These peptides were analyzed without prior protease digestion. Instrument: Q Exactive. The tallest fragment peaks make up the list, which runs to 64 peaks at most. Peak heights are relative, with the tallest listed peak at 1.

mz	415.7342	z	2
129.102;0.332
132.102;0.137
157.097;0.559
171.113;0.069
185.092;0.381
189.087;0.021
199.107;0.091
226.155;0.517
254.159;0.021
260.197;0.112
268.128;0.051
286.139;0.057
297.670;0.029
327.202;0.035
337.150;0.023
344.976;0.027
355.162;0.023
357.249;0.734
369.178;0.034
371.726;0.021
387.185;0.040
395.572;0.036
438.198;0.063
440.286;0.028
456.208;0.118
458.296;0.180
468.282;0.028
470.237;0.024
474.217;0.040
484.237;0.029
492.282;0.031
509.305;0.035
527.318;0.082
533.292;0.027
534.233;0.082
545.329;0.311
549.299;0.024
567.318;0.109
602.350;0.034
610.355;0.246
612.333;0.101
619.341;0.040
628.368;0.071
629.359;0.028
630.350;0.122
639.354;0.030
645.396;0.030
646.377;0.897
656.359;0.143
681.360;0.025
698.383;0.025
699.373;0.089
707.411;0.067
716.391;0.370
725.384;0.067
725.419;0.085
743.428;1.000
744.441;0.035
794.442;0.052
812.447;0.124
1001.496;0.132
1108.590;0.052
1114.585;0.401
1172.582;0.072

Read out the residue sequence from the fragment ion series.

For the precursor at m/z 415.7342 in charge state 2+, the neutral mass is 829.454 Da.

y-ion ladder, read starting at the C-terminus, from H2O plus a proton (19.018):
y1 132.102: +113.084 = L/I
y2 260.197: +128.095 = K
y3 357.249: +97.052 = P
y4 458.296: +101.047 = T
y5 545.329: +87.033 = S
y6 646.377: +101.048 = T
y7 743.428: +97.051 = P
Remaining mass between the last y ion and MH+: 87.03 = S

b series, read from the N-terminus, starting from a proton (1.007):
b2 185.092: +184.085 = a gap, perhaps P + S
b3 286.139: +101.047 = T
b5 474.217: +188.078 = a gap, perhaps G + M, or S + T
b7 699.373: +225.156 = a gap, perhaps K + P
From the last b ion up to MH+ less water: 113.08 = L/I

Peptide: SPTSTPKL | calculated mass: 829.455 Da. The steps do not tell L from I, so the letters chosen there are not shown by the ladders.

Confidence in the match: 99%
Fragment ions: 132.102 is y1 +L; 260.197 is y2 +K; 357.249 is y3 +P; 458.296 is y4 +T; 545.329 is y5 +S; 646.377 is y6 +T; 743.428 is y7 +P; 185.092 is b2 +SP; 286.139 is b3 +T; 474.217 is b5 +ST; 699.373 is b7 +PK; 440.286 is y4-H2O; 527.318 is y5-H2O; 628.368 is y6-H2O; 725.419 is y7-H2O; 268.128 is b3-H2O; 355.162 is b4-H2O; 456.208 is b5-H2O; 681.360 is b7-H2O; 157.097 is a2; 171.113 is int(PT-CO); 189.087 is int(TS); 199.107 is int(PT); 226.155 is int(PK); 327.202 is int(TPK); 387.185 is int(PTST); 484.237 is int(PTSTP); 612.333 is int(PTSTPK)